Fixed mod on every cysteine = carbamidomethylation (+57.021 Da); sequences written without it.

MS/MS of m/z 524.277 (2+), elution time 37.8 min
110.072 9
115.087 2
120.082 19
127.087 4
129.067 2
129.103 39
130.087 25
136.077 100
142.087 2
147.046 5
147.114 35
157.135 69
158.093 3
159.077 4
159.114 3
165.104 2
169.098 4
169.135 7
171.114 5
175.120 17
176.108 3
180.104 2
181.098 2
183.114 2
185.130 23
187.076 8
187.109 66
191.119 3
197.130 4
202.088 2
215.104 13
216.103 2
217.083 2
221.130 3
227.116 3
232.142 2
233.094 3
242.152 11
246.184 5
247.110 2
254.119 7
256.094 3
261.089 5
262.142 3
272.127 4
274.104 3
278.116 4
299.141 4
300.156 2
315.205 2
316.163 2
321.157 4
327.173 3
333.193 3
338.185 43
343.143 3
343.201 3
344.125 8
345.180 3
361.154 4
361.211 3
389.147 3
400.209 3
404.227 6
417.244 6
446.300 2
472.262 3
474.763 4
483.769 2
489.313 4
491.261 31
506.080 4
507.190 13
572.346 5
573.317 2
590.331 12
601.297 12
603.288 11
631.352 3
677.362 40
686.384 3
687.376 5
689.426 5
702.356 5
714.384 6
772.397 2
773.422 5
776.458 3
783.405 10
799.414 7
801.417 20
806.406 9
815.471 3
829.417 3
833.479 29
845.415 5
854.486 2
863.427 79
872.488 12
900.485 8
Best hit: ALGESVSASAR
Posterior probability: 0.99
Next best: none close
Chemical formula: C42H74N14O17
Theoretical neutral mass: 1046.5356 Da
Bonds covered: 8 of 10
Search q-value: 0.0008
Neutral mass: 1046.539 Da
Explained peaks: a2 = 157.135 | y1-NH3 = 158.093 | y1 = 175.120 | b2 = 185.130 | b3 = 242.152 | internal GES-H2O = 256.094 | internal GES = 274.104 | internal LGE = 300.156 | y3-NH3 = 316.163 | y3 = 333.193 | internal SVSA = 345.180 | y4 = 404.227 | y5 = 491.261 | y6 = 590.331 | y7 = 677.362 | y8 = 806.406 | y9-H2O = 845.415 | y9 = 863.427
Looks chimeric with: SRVEELSVK [z=2] - y1 = 147.114 | y2 = 246.184 | y4 = 446.300 | b5 = 601.297 | b6 = 714.384 | b7 = 801.417 | b8 = 900.485

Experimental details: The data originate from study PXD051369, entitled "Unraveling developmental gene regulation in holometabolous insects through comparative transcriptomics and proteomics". The sample was obtained from Bombyx mori. Sample conditions: material: whole animal; time: egg, freshly laid (white); stage: egg. enzyme=trypsin. Spectra from Orbitrap Exploris 480, fragmentation method HCD.